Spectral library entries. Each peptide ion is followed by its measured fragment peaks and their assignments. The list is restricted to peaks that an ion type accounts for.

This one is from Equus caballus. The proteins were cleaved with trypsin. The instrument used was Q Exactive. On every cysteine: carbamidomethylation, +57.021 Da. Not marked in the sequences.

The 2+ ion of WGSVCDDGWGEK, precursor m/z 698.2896
    129.1027;25 y1-H2O+
    130.0868;14 y1-NH3+
    133.0434;9 imm(C(cam))
    147.1132;24 y1+
    159.0921;100 imm(W)
    244.1086;18 b2+
    258.1452;8 y2-H2O+
    313.1302;13 b3-H2O+
    331.1403;13 b3+
    333.1776;20 y3+
    448.1136;6 internal CDDG
    576.2800;20 y5+
    691.3048;7 y6+
    806.3331;7 y7+
    966.3643;26 y8+
    1065.4298;5 y9+
    1152.4651;5 y10+
    1209.4829;15 y11+
Estimated confidence: 99%

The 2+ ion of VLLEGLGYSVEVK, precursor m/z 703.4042
    102.0558;12 imm(E)
    129.1027;50 y1-H2O+
    136.0760;40 imm(Y)
    147.1131;28 y1+
    185.1653;100 a2+
    213.1602;91 b2+
    215.1394;28 internal LE-CO
    229.1549;17 y2-NH3+
    243.1342;17 internal LE
    246.1814;14 y2+
    300.1567;27 internal LEG
    357.2133;12 y3-H2O+
    375.2246;11 y3+
    561.3262;12 y5+
    781.4090;24 y7+
    951.5137;21 y9+
    952.5156;23 y9+ 13C
    1080.5610;14 y10+
    1193.6431;15 y11+
Estimated confidence: 99%

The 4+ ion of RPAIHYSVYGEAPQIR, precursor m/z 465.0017
    101.0715;10 imm(Q)
    102.0556;27 imm(E)
    110.0719;31 imm(H)
    136.0761;100 imm(Y)
    158.0927;7 y1-NH3+
    175.1195;28 y1+
    187.0719;11 internal GE
    226.1194;15 internal PQ
    248.6478;5 y4-NH3++
    257.1613;30 y4++
    288.1752;21 b5++
    288.2034;13 y2+
    369.7068;17 b6++
    404.2178;42 b7-H2O++
    413.2230;45 b7++
    416.2625;22 y3+
    438.2824;9 b4+
    453.7519;21 b8-H2O++
    462.7569;12 b8++
    496.2888;5 y4-NH3+
    513.3161;69 y4+
    572.7991;7 b10++
    575.3442;15 b5+
    584.3517;8 y5+
    825.4338;5 b7+
    924.5056;6 b8+
Estimated confidence: 99%